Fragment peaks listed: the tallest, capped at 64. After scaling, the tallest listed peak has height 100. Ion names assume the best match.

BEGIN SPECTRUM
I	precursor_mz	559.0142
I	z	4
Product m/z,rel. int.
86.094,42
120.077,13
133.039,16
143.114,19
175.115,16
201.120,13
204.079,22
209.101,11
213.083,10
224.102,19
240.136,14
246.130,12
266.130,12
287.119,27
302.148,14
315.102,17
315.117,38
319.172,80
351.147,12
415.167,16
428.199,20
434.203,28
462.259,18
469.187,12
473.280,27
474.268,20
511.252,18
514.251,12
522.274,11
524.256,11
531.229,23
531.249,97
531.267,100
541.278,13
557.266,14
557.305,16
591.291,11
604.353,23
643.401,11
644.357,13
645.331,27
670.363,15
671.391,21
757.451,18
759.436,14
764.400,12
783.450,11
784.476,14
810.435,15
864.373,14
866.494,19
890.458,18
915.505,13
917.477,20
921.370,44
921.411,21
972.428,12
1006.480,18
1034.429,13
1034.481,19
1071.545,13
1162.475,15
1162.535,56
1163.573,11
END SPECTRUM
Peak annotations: y3 at 319.172; y4 at 434.203; y5 at 531.249; y5²⁺ at 266.130; y10 at 1071.545; b3 at 415.167; b8 at 921.370; y3-NH3 at 302.148; y11-H2O²⁺ at 591.291; b4-NH3 at 469.187; internal-PGC[Carbamidomethyl]L at 428.199; internal-PGC[Carbamidomethyl]LL at 541.278; imm L/I at 86.094
Peptide candidates:
* YNHAAC[Carbamidomethyl]FGLQPGC[Carbamidomethyl]LLPDGSR 90%
Precursor error: +3.2 ppm | Matched intensity: 29% | Bond coverage: 6 of 19

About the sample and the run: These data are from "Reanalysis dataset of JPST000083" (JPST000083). Taxon: Homo sapiens. Sample details: strain: 414C2 induced pluripotent stem cell line; material: cells. The peptides come from proteins digested with trypsin. Spectra from TripleTOF 5600.